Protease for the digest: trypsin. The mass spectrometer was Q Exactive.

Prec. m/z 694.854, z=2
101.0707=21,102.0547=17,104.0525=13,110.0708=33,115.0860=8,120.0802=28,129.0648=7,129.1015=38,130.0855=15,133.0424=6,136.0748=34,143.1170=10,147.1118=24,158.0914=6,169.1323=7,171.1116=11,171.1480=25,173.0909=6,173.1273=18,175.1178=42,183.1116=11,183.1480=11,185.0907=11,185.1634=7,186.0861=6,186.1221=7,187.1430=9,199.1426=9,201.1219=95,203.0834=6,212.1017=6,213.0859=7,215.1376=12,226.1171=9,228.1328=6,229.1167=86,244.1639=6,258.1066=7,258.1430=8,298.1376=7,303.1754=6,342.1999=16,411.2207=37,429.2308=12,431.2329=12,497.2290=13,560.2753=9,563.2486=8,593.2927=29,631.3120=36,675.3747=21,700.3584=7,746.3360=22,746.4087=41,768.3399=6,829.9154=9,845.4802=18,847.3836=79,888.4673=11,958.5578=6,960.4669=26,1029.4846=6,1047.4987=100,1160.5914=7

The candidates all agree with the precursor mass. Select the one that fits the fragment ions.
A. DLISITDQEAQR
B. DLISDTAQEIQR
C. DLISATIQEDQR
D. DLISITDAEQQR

Candidate D: DLISITDAEQQR. How many b and y ions match? 11 for A, 8 for B, 8 for C and 13 for D.

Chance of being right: 99%
Annotation: 101.0707 = imm(Q) | 102.0547 = imm(E) | 158.0914 = y1-17 | 175.1178 = y1 | 187.1430 = internal IT-28 | 201.1219 = a2 | 215.1376 = internal IT | 229.1167 = b2 | 258.1066 = internal EQ | 303.1754 = y2 | 342.1999 = b3 | 411.2207 = b4-18 | 429.2308 = b4 | 431.2329 = y3 | 560.2753 = y4 | 631.3120 = y5 | 746.3360 = y6 | 847.3836 = y7 | 960.4669 = y8 | 1029.4846 = y9-18 | 1047.4987 = y9 | 1160.5914 = y10